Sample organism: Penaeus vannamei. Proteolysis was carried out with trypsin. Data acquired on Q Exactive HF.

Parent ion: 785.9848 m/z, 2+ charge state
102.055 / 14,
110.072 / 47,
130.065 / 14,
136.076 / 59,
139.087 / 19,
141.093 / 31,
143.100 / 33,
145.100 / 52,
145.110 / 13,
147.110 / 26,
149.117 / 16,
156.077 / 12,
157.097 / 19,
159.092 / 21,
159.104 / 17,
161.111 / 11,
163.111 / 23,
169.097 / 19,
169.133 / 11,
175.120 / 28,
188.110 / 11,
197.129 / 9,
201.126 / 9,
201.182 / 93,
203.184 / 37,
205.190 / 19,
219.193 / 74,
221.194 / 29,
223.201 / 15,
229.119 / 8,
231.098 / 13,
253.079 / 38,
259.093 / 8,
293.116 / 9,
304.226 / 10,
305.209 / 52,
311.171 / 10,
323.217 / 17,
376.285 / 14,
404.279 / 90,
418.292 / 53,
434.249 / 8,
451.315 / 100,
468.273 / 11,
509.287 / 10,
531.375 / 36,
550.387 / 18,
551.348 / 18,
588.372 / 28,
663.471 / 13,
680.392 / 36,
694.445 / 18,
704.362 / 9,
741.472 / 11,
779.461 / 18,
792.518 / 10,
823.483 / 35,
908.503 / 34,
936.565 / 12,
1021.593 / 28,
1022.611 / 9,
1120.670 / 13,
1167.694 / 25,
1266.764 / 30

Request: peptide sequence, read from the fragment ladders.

A precursor at m/z 785.9848 with charge 2+ means a neutral mass of 1569.955 Da.

y ladder as read from the C-terminus, with water plus a proton (19.018) as the base:
y1 451.315: +432.297 = K(+304.21)
y2 550.387: +99.072 = V
y3 663.471: +113.084 = L/I
y4 792.518: +129.047 = E
y? 1167.694: +375.176 = a gap that this step does not resolve
The whole peptide (MH+) lies 403.27 above the last y ion, matching V with the terminal +304.21

b ladder, read from the N-terminal end, beginning with a proton (1.007):
b1 404.279: +403.272 = V with the terminal +304.21
b2 551.348: +147.069 = F
b3 680.392: +129.044 = E
b4 779.461: +99.069 = V
b5 908.503: +129.042 = E
b6 1021.593: +113.090 = L/I
b7 1120.670: +99.077 = V
MH+ minus water minus the last b ion: 432.28 = K(+304.21)

matched_peptide = [iTRAQ8plex]-VFEVELVK[iTRAQ8plex]; calculated_mass = 1569.959 Da. The steps do not tell L from I, so the letters chosen there are not shown by the ladders.

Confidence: 99%
Peak assignments: 102.055 (Imm-E), 376.285 (a(1)), 404.279 (b(1)), 451.315 (y(1)), 550.387 (y(2)), 551.348 (b(2)), 663.471 (y(3)), 680.392 (b(3)), 779.461 (b(4)), 792.518 (y(4)), 908.503 (b(5)), 1021.593 (b(6)), 1120.670 (b(7)), 1167.694 (y(7))